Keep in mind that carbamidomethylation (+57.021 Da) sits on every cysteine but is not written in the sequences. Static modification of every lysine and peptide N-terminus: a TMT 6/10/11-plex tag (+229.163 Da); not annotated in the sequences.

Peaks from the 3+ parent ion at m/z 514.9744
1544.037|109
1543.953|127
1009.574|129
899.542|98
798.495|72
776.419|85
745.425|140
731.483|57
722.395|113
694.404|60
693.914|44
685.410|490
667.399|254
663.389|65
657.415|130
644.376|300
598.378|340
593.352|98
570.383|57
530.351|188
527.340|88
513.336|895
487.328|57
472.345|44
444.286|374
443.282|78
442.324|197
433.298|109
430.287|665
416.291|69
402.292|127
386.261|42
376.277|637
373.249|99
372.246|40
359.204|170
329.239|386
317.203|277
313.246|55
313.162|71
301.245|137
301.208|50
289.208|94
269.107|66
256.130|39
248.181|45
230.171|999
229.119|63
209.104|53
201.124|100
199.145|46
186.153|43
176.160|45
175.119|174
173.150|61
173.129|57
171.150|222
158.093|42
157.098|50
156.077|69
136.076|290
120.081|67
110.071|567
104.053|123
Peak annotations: [(230.17, "whole tag"), (513.34, "y2"), (430.29, "b2"), (376.28, "y1"), (110.07, "imm(H)"), (685.41, "b5"), (598.38, "b4"), (644.38, "y3"), (317.20, "b1"), (667.40, "b5-H2O"), (745.43, "y4"), (657.42, "a5"), (402.29, "a2"), (104.05, "imm(M)"), (201.12, "internal SI"), (899.54, "b7"), (289.21, "a1"), (527.34, "b3"), (798.50, "b6"), (269.11, "internal MH"), (570.38, "a4"), (173.13, "internal SI-CO"), (256.13, "internal PAS")]
Proposed sequence: SLPASITMHK [0.99]
Elemental formula: C63[13C]8H121N15[15N]2O18S
Theoretical neutral mass: 1541.9005 Da
Bond coverage: 9 of 9
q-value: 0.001
From protein: Histone-lysine N-methyltransferase NSD3 (NSD3, Q9BZ95)
Species: Homo sapiens
Neutral mass: 1541.901 Da
Order not shown by the fragments: none

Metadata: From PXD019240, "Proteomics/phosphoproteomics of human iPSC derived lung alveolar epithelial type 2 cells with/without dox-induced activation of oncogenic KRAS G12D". The biological source of the sample is Homo sapiens. Tryptic digestion, TMT 10-plex labelling of eight samples, pooling, basic reversed-phase HPLC into 12 fractions; each fraction analysed directly for proteome and after phosphopeptide enrichment; HCD on Q Exactive HF-X; MaxQuant/Andromeda peak lists. Recorded for this sample: strain: iPSC line with NKX2-1 GFP and SFTPC tdTomato reporters; material: iPSC-derived alveolar epithelial type 2 cells; genotype: doxycycline-inducible KRAS G12D in AAVS1; extract: whole proteome; tmt mix: doxycycline vs vehicle. Protease for the digest: trypsin. Spectra from Q Exactive HF-X. Peaks come from MaxQuant's processed lists, in which most multiply charged fragments are given as 1+.